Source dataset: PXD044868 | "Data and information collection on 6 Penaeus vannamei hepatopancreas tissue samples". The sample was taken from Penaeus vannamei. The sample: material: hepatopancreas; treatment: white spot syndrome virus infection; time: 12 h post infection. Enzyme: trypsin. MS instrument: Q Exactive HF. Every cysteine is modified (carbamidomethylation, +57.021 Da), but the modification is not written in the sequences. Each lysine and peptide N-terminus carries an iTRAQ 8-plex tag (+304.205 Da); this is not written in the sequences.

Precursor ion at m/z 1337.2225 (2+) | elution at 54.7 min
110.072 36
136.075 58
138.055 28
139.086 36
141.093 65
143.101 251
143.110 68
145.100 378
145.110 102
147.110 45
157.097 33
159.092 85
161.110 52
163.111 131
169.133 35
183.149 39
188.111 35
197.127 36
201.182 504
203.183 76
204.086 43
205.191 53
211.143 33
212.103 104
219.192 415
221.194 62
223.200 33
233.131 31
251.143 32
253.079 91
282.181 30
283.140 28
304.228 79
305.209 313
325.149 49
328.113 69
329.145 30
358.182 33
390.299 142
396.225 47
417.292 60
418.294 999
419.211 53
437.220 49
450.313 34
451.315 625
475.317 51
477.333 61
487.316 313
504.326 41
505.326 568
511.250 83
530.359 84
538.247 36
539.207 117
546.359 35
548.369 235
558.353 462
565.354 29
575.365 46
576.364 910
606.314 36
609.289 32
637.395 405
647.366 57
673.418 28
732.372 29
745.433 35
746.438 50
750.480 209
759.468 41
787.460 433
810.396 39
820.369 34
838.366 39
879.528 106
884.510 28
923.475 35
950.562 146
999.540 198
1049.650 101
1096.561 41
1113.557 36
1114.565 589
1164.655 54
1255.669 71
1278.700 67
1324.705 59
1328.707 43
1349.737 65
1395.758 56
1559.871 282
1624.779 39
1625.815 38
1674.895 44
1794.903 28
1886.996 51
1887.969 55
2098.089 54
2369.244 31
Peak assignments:
418.29: b1+
576.36: b3+
451.32: y1+
1114.57: b8+
505.33: b2+
558.35: b3-H2O+
787.46: b5+
637.40: y2+
305.21: tag ion
487.32: b2-H2O+
1559.87: y11+
548.37: a3+
750.48: y3+
999.54: b7+
950.56: y5+
390.30: a1+
539.21: internal PNPDD
879.53: y4+
212.10: internal PN
159.09: imm W
511.25: internal PLAND
328.11: internal PDD
1278.70: y8+
1349.74: y9+
477.33: a2+
1324.71: b10+
1395.76: b11+
2098.09: y16+
1164.66: y7+
1887.00: y14+
396.23: internal PLAN
1674.90: y12+
1328.71: precursor-NH3++
759.47: a5+
1096.56: b8-H2O+
183.15: internal PL-CO
538.25: internal PDDPL
211.14: internal PL
609.29: internal PDDPLA
282.18: internal PLA
329.15: internal NDV
884.51: b6+
1794.90: b15+
673.42: b4+
283.14: internal APN
Interpretation: LSAPNPDDPLANDVAELWK [almost certain]
Molecular formula: C106[13C]14H189N29[15N]2O37
Backbone bonds with an ion: 16 of 18
Taxon: Penaeus vannamei
Specificity: one end was not made by the enzyme
Residues whose order the peaks leave open: P9-L10, D13-V14